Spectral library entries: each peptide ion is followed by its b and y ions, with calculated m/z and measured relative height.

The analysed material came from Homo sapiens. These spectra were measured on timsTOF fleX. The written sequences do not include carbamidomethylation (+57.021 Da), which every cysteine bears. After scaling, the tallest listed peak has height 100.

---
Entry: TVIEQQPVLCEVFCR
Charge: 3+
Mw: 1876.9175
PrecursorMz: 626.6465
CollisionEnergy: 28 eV
mass: [482.218, 581.286, 699.367, 710.329, 796.420, 870.360, 895.488, 983.444, 1008.572, 1179.565]
RelativeIntensity: [59, 15, 75, 72, 100, 73, 33, 56, 64, 31]
ann: ["y(3)", "y(4)", "b(6)", "y(5)", "b(7)", "y(6)", "b(8)", "y(7)", "b(9)", "y(9)"]

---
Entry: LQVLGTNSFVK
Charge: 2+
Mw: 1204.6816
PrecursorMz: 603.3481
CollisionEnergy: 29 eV
mass: [242.150, 341.218, 393.250, 454.302, 480.282, 511.324, 594.325, 695.372, 752.394, 865.478, 964.546]
RelativeIntensity: [87, 86, 77, 33, 55, 61, 96, 84, 100, 82, 89]
ann: ["b(2)", "b(3)", "y(3)", "b(4)", "y(4)", "b(5)", "y(5)", "y(6)", "y(7)", "y(8)", "y(9)"]

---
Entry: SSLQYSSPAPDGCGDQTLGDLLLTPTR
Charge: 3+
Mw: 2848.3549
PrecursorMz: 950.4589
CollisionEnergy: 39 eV
mass: [350.721, 373.219, 416.214, 474.267, 579.277, 587.351, 600.353, 664.383, 666.309, 700.435, 750.407, 753.341, 813.519, 850.394, 921.431, 928.546, 964.973, 985.568, 1000.491, 1049.018, 1092.534, 1098.652, 1133.511, 1136.050, 1217.581, 1327.758, 1442.785]
RelativeIntensity: [67, 40, 84, 100, 44, 84, 52, 16, 59, 52, 58, 34, 44, 54, 87, 20, 91, 54, 51, 62, 45, 29, 39, 63, 18, 16, 37]
ann: ["y(6) 2+", "y(3)", "b(4)", "y(4)", "b(5)", "y(5)", "y(11) 2+", "y(12) 2+", "b(6)", "y(6)", "y(14) 2+", "b(7)", "y(7)", "b(8)", "b(9)", "y(8)", "y(18) 2+", "y(9)", "y(19) 2+", "y(20) 2+", "y(21) 2+", "y(10)", "b(11)", "y(22) 2+", "y(23) 2+", "y(12)", "y(13)"]

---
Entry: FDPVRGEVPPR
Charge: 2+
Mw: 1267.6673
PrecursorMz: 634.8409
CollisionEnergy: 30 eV
mass: [459.224, 468.293, 654.357, 801.389, 900.457, 1006.579]
RelativeIntensity: [38, 43, 100, 30, 7, 8]
ann: ["b(4)", "y(4)", "y(6)", "b(7)", "b(8)", "y(9)"]

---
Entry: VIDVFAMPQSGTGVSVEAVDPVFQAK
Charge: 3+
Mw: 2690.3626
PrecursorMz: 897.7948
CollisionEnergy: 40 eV
mass: [328.187, 346.208, 427.255, 493.277, 574.324, 645.340, 645.361, 689.398, 723.385, 776.401, 802.420, 804.425, 845.936, 903.493, 909.965, 958.492, 974.531, 1001.512, 1024.012, 1059.530, 1088.544, 1103.573, 1145.566, 1182.599, 1202.642, 1289.674, 1303.635, 1402.703, 1445.763]
RelativeIntensity: [24, 29, 27, 9, 39, 12, 30, 59, 27, 100, 22, 51, 29, 16, 26, 59, 18, 6, 15, 16, 15, 31, 14, 12, 17, 25, 21, 11, 33]
ann: ["b(3)", "y(3)", "b(4)", "y(4)", "b(5)", "y(12) 2+", "b(6)", "y(6)", "y(14) 2+", "b(7)", "y(16) 2+", "y(7)", "y(17) 2+", "y(8)", "y(18) 2+", "y(19) 2+", "y(9)", "b(9)", "y(20) 2+", "y(21) 2+", "b(10)", "y(10)", "b(11)", "y(23) 2+", "y(11)", "y(12)", "b(13)", "b(14)", "y(14)"]

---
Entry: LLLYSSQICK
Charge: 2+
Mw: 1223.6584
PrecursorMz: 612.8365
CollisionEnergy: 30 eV
mass: [227.175, 307.143, 340.259, 420.228, 503.323, 548.286, 590.355, 635.318, 677.387, 722.350, 885.413, 918.529, 998.498, 1078.560, 1111.582]
RelativeIntensity: [26, 27, 21, 3, 19, 18, 19, 38, 7, 36, 100, 3, 29, 3, 18]
ann: ["b(2)", "y(2)", "b(3)", "y(3)", "b(4)", "y(4)", "b(5)", "y(5)", "b(6)", "y(6)", "y(7)", "b(8)", "y(8)", "b(9)", "y(9)"]

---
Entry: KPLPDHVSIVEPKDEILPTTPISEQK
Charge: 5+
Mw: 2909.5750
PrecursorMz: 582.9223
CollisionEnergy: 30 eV
mass: [344.692, 491.246, 543.819, 604.330, 656.867, 688.378, 701.383, 802.430, 842.949, 874.478, 899.491, 903.478, 987.562, 1215.673]
RelativeIntensity: [68, 78, 60, 19, 55, 42, 68, 38, 100, 88, 42, 76, 48, 44]
ann: ["b(6) 2+", "y(4)", "b(10) 2+", "y(5)", "b(12) 2+", "b(6)", "y(6)", "y(7)", "b(15) 2+", "b(8)", "b(16) 2+", "y(8)", "b(9)", "b(11)"]

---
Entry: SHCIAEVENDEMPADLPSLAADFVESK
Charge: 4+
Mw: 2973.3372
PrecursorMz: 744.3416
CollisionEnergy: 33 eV
mass: [234.145, 285.129, 363.187, 385.129, 398.198, 399.184, 433.716, 462.256, 463.705, 490.258, 498.213, 520.727, 569.250, 578.240, 582.301, 609.324, 638.843, 642.762, 696.356, 698.293, 708.282, 724.351, 756.808, 780.401, 792.327, 795.388, 797.361, 845.921, 849.840, 866.425, 906.382, 910.443, 926.404, 979.509, 998.425, 1024.978, 1040.447, 1066.542, 1089.499, 1090.485, 1155.474, 1163.594, 1183.517, 1276.678, 1284.516, 1391.705, 1415.557, 1559.795]
RelativeIntensity: [10, 7, 15, 20, 12, 15, 14, 15, 14, 23, 9, 7, 19, 27, 63, 15, 11, 32, 9, 28, 21, 49, 13, 90, 8, 100, 56, 20, 15, 68, 17, 9, 24, 17, 9, 9, 17, 26, 9, 6, 6, 27, 7, 7, 9, 6, 10, 6]
ann: ["y(2)", "b(5) 2+", "y(3)", "b(3)", "y(7) 2+", "b(7) 2+", "y(8) 2+", "y(4)", "b(8) 2+", "y(9) 2+", "b(4)", "b(9) 2+", "b(5)", "b(10) 2+", "y(11) 2+", "y(5)", "y(12) 2+", "b(11) 2+", "y(13) 2+", "b(6)", "b(12) 2+", "y(6)", "b(13) 2+", "y(15) 2+", "b(14) 2+", "y(7)", "b(7)", "y(16) 2+", "b(15) 2+", "y(8)", "b(16) 2+", "y(17) 2+", "b(8)", "y(9)", "b(18) 2+", "y(19) 2+", "b(9)", "y(10)", "y(20) 2+", "b(20) 2+", "b(10)", "y(11)", "b(22) 2+", "y(12)", "b(11)", "y(13)", "b(12)", "y(15)"]

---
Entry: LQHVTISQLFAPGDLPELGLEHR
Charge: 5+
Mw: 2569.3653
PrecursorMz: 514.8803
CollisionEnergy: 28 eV
mass: [277.656, 390.224, 427.230, 441.220, 475.756, 510.795, 554.305, 579.325, 611.326, 666.849, 724.410, 779.441, 853.453, 907.500, 950.505, 1063.589, 1235.638]
RelativeIntensity: [97, 59, 34, 29, 68, 86, 26, 71, 78, 80, 61, 100, 32, 42, 7, 32, 9]
ann: ["y(4) 2+", "b(7) 2+", "y(7) 2+", "y(3)", "y(8) 2+", "b(9) 2+", "y(4)", "b(5)", "y(5)", "y(12) 2+", "y(6)", "b(7)", "y(7)", "b(8)", "y(8)", "y(9)", "y(11)"]

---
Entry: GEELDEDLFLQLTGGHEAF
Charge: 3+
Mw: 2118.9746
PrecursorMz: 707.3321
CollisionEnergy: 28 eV
mass: [416.203, 429.198, 480.233, 503.225, 536.775, 560.246, 617.268, 718.315, 788.294, 831.400, 901.379, 902.941, 942.437, 959.458, 967.463, 977.955, 1048.447, 1161.531, 1289.590, 1332.695]
RelativeIntensity: [76, 45, 48, 100, 97, 93, 66, 59, 86, 55, 45, 55, 73, 52, 51, 47, 39, 34, 45, 21]
ann: ["y(8) 2+", "b(4)", "y(9) 2+", "y(4)", "y(10) 2+", "y(5)", "y(6)", "y(7)", "b(7)", "y(8)", "b(8)", "y(16) 2+", "b(17) 2+", "y(9)", "y(17) 2+", "b(18) 2+", "b(9)", "b(10)", "b(11)", "y(12)"]

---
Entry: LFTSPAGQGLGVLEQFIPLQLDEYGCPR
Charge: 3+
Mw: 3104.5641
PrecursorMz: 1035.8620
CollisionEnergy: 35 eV
mass: [272.172, 362.207, 489.224, 652.287, 674.322, 730.864, 781.330, 802.409, 859.431, 868.427, 896.357, 972.515, 1009.441, 1029.536, 1067.536, 1128.605, 1137.499, 1152.588, 1241.689, 1347.636, 1460.720, 1498.790]
RelativeIntensity: [96, 50, 59, 37, 75, 80, 55, 46, 33, 72, 50, 55, 49, 100, 32, 86, 65, 47, 20, 67, 40, 45]
ann: ["y(2)", "b(3)", "y(4)", "y(5)", "y(11) 2+", "y(12) 2+", "y(6)", "b(8)", "b(9)", "y(14) 2+", "y(7)", "b(10)", "y(8)", "b(11)", "y(18) 2+", "b(12)", "y(9)", "y(20) 2+", "b(13)", "y(11)", "y(12)", "b(15)"]

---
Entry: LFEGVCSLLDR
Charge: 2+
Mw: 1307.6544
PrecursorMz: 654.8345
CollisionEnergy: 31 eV
mass: [403.230, 447.224, 603.346, 763.377, 862.445, 919.467, 1048.509, 1195.578]
RelativeIntensity: [65, 65, 100, 50, 31, 20, 84, 50]
ann: ["y(3)", "b(4)", "y(5)", "y(6)", "y(7)", "y(8)", "y(9)", "y(10)"]